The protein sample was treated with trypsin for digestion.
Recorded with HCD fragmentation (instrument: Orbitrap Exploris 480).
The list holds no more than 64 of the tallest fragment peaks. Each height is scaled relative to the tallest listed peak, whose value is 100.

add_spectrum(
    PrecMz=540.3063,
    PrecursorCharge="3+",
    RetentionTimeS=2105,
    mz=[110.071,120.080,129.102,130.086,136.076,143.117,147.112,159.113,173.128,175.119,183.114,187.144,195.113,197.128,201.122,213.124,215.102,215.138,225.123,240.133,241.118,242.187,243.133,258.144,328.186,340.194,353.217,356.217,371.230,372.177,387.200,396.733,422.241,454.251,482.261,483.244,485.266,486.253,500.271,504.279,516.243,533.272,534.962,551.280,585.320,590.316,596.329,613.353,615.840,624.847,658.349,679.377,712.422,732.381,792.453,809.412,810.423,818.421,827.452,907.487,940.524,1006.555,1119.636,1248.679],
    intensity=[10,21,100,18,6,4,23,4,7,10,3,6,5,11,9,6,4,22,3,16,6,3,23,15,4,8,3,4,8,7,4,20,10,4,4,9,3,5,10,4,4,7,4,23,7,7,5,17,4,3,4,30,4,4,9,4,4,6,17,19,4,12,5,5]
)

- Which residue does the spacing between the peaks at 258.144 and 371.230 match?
  The spacing comes out at 113.086. That corresponds to leucine or isoleucine (L/I), residue mass 113.084.

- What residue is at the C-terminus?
  It is lysine (K).

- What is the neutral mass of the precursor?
  In daltons, 1617.897, from (m/z − 1.00728) × 3.

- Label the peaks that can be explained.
  147.112,y1
422.241,y3
551.280,y4
679.377,y5
340.194,y5++
792.453,y6
396.733,y6++
907.487,y7
454.251,y7++
1006.555,y8
1119.636,y9
1248.679,y10
624.847,y10++
258.144,b2
371.230,b3
500.271,b4
613.353,b5
712.422,b6
827.452,b7
940.524,b8
129.102,y1-H2O
130.086,y1-NH3
533.272,y4-H2O
615.840,y10-H2O++
240.133,b2-H2O
241.118,b2-NH3
353.217,b3-H2O
482.261,b4-H2O
483.244,b4-NH3
596.329,b5-NH3
810.423,b7-NH3
215.102,internal-VD
215.138,internal-EI-CO
225.123,internal-EI-H2O
242.187,internal-IK
243.133,internal-EI
328.186,internal-IVD
356.217,internal-IEI
372.177,internal-EIE
486.253,internal-DIKE
120.080,immonium F

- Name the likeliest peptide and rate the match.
  KEIEIVDIKEFQK
Match probability: 99%

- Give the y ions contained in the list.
  y1, y3, y4, y5, y6, y7, y8, y9 and y10.

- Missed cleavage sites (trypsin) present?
  2 missed: after K1 and K9.

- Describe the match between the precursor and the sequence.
  The error is -0.4 ppm, given a calculated m/z of 540.3065.